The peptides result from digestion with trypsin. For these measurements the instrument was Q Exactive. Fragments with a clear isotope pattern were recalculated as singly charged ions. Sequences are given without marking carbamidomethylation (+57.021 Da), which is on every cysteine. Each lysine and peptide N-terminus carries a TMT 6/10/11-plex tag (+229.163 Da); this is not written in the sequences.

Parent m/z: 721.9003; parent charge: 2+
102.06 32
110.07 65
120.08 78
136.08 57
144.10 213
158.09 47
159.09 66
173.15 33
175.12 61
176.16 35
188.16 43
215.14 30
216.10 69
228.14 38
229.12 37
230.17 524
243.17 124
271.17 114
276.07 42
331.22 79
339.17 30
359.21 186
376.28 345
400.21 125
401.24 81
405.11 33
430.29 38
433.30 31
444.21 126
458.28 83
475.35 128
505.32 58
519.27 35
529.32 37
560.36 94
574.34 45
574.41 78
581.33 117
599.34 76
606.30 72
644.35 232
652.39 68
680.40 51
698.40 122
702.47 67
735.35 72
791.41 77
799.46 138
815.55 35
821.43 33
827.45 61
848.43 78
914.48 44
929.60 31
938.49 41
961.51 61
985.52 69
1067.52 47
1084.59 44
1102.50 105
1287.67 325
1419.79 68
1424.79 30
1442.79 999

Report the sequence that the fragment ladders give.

Converting the precursor at m/z 721.9003 (2+) to neutral mass gives 1441.786 Da.

The y series goes from the C-terminus, and its starting value is water plus a proton (19.018):
y1 376.28: +357.26 = K(+229.16)
y2 505.32: +129.04 = E
y3 652.39: +147.07 = F
y4 799.46: +147.07 = F
y5 914.48: +115.02 = D
y6 985.52: +71.04 = A
y7 1084.59: +99.07 = V
Beyond the last y ion, up to the whole peptide (MH+): 358.20 = E with the terminal +229.16

In the b series, reading runs from the N-terminus and begins at a proton (1.007):
b1 359.21: +358.20 = E with the terminal +229.16
b2 458.28: +99.07 = V
b3 529.32: +71.04 = A
b4 644.35: +115.03 = D
b5 791.41: +147.06 = F
b6 938.49: +147.08 = F
b7 1067.52: +129.03 = E
(MH+ - H2O) less the final b ion: 357.26 = K(+229.16)

The matched sequence, EVADFFEK, has a theoretical mass of 1441.786 Da.

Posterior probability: 0.99
Ions assigned:
102.06,imm(E)
120.08,imm(F)
230.17,tag ion
331.22,a1
359.21,b1
376.28,y1
430.29,a2
458.28,b2
505.32,y2
529.32,b3
644.35,b4
652.39,y3
791.41,b5
799.46,y4
914.48,y5
938.49,b6
985.52,y6
1067.52,b7
1084.59,y7
1442.79,precursor